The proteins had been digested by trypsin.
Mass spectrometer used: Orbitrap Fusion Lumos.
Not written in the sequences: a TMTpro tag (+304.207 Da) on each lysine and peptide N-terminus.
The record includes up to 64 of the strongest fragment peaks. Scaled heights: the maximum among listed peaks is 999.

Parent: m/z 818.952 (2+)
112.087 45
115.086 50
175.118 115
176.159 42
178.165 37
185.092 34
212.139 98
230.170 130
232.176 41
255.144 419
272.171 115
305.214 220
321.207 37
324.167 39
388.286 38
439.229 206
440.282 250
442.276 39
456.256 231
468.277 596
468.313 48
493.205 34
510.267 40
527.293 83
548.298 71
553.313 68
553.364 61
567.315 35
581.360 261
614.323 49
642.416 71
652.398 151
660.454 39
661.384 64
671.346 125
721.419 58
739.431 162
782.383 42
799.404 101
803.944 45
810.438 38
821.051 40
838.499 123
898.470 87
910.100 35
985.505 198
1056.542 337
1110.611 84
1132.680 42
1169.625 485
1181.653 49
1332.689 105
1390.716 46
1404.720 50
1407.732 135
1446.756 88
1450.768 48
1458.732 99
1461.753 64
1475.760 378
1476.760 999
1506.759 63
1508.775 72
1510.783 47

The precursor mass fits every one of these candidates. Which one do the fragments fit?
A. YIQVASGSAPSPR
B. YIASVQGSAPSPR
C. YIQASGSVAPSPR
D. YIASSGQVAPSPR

Chosen: B (YIASVQGSAPSPR). Looking at matched b and y ions, we get 12 for A, 18 for B, 10 for C and 14 for D.

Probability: 0.99
Marked peaks: b1 (468.28), y12 (1169.63), y2-17 (255.14), y11 (1056.54), b2 (581.36), a1 (440.28), y4 (456.26), intact tag (305.21), y4-17 (439.23), y10 (985.51), b4 (739.43), b3 (652.40), y7 (671.35), b5 (838.50), y2 (272.17), y1 (175.12), y8 (799.40), y9 (898.47), b8 (1110.61), y5 (527.29), a2 (553.36), b4-18 (721.42), b9 (1181.65), y6 (614.32), immonium R-17 (112.09), y8-17 (782.38), y5-17 (510.27), p-17^2+ (810.44), int(PS) (185.09)